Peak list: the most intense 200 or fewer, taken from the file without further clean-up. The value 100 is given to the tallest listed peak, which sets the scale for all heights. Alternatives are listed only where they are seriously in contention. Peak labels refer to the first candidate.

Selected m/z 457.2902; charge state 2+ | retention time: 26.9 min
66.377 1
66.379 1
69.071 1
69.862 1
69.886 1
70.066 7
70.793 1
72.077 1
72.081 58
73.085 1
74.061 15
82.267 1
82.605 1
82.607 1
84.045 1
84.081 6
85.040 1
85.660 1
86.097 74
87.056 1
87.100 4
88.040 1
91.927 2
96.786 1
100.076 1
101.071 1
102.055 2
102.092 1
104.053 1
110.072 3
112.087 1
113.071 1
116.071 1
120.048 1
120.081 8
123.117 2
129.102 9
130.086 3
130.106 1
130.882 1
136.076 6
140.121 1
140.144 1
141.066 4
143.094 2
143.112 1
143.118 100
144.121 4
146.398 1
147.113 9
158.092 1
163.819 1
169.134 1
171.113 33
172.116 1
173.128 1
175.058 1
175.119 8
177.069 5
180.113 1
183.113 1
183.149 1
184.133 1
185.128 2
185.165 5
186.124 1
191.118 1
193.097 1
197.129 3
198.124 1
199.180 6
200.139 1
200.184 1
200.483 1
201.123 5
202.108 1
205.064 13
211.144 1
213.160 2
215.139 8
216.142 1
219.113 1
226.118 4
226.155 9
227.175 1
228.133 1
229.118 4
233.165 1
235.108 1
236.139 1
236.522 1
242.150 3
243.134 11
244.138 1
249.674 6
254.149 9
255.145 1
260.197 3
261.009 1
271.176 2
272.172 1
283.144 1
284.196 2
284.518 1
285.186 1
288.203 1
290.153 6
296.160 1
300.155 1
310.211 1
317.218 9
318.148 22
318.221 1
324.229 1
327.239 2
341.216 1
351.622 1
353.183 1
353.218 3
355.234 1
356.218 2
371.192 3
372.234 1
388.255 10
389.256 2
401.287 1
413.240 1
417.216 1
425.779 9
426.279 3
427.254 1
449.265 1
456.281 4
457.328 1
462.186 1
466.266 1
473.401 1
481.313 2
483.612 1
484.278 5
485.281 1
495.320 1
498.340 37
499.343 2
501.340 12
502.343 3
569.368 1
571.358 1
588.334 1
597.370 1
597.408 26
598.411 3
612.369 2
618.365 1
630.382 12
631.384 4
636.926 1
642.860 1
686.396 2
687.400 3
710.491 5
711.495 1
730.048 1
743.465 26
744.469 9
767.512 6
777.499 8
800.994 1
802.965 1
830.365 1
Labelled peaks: 147.113: y1+, 260.197: y2+, 317.218: y3+, 388.255: y4+, 501.340: y5+, 630.382: y6+, 743.465: y7+, 372.234: y7++, 171.113: b2+, 284.196: b3+, 413.240: b4+, 129.102: y1-H2O+, 130.086: y1-NH3+, 612.369: y6-H2O+, 143.118: a2+, 185.128: int. LA, 185.165: int. VL-CO, 213.160: int. VL, 215.139: int. LE-CO, 242.150: int. LAG, 243.134: int. LE, 355.234: int. LAGI, 356.218: int. LEL, 371.192: int. ELAG, 427.254: int. LELA, 72.081: Imm-V, 84.045: Imm-E-H2O, 84.081: Imm-K-NH3, 86.097: Imm-L/I, 102.055: Imm-E, 73.085: Imm-V iso1, 87.100: Imm-L/I iso1, 130.106: y1-H2O+ iso1, 144.121: a2+ iso1, 172.116: b2+ iso1, 216.142: int. LE-CO iso1, 244.138: int. LE iso1, 318.221: y3+ iso1, 389.256: y4+ iso1, 502.343: y5+ iso1, 631.384: y6+ iso1, 744.469: y7+ iso1
Assignment: AVLELAGIK
How sure: firm
Monoisotopic mass: 912.5644 Da
Mass error: +1.6 ppm
Matched intensity: 57%
Cleavages seen: 7 of 8
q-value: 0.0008
Protein match: Small ribosomal subunit protein uS5 (rpsE, A3DJI9)
Observed mass: 912.566 Da
Order taken from the database: A1-V2

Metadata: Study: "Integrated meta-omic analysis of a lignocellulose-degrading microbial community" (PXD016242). The sample: organism: SEM1b microbial consortium (Ruminiclostridium thermocellum, Coprothermobacter proteolyticus, Methanothermobacter thermautotrophicus and others); material: cells from culture; medium: spruce cellulose medium; time: 13 h. Digestion: trypsin. How were the spectra acquired? On Q Exactive, using HCD.